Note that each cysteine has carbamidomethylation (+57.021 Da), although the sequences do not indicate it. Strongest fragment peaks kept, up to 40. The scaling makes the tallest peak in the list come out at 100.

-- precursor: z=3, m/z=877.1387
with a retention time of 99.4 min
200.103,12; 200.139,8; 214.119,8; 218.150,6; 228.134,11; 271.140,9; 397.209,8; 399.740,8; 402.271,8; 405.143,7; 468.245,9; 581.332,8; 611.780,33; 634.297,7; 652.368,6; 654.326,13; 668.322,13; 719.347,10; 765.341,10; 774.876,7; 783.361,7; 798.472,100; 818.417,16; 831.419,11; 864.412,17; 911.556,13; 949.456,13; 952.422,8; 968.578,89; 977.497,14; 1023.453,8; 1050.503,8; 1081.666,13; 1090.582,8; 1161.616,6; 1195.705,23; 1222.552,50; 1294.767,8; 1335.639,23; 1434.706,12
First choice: AQAPDHVVMTGDIVNIGLPGEIALAK, probability 99%
Error: -0.1 ppm
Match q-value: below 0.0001
Order taken from the database: A1-Q2, P4-V7, G11-D12, P19-I22, A23-L24, A25-K26
Peaks accounted for:
ion	m/z
b2	200.103
y2-H2O	200.139
int. VN	214.119
y2	218.150
int. NI	228.134
b3	271.140
int. LPGE	397.209
y8 2+	399.740
y4	402.271
int. MTGD	405.143
int. PGEIA	468.245
int. PGEIAL	581.332
b12 2+	611.780
b13 2+	668.322
b7	719.347
b15 2+	774.876
y8	798.472
b8	818.417
b16 2+	831.419
y9	911.556
b9	949.456
y10	968.578
b10	1050.503
y11	1081.666
y12	1195.705
b12	1222.552
y13	1294.767
b13	1335.639
b14	1434.706

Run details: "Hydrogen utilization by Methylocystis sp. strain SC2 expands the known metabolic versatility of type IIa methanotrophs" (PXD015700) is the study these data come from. This one is from Methylocystis hydrogenophila. enzyme=trypsin. Data were collected on Q Exactive.